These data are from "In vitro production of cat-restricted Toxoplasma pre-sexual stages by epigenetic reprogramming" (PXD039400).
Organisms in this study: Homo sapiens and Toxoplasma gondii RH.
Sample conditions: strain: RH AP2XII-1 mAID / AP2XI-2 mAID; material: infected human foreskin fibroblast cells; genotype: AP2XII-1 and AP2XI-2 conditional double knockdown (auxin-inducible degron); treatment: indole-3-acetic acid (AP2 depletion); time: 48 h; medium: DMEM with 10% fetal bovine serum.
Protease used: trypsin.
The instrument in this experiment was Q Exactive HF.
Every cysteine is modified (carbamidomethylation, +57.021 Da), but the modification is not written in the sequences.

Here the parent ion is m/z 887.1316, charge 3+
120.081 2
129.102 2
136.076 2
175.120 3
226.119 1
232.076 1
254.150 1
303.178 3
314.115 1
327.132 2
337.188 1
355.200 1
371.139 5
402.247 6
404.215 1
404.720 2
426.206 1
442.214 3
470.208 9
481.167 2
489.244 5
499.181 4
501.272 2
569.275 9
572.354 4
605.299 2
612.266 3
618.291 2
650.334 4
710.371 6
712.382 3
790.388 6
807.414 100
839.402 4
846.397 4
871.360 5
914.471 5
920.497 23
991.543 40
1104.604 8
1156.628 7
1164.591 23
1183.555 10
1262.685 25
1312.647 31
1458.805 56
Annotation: 807.414: y6, 1458.805: y13, 991.543: y8, 1262.685: y11, 920.497: y7, 1183.555: b13-H2O, 1104.604: y9, 790.388: y6-NH3, 710.371: y5, 489.244: y3-NH3, 499.181: b6-H2O, 175.120: y1, 612.266: b7-H2O, 120.081: imm(F), 327.132: b4-H2O, 404.215: y6²⁺, 254.150: internal PVG, 355.200: internal PVGT
Match: ESGAGDLAGSDKLPVGTLALPGFW(diox)LR (40%)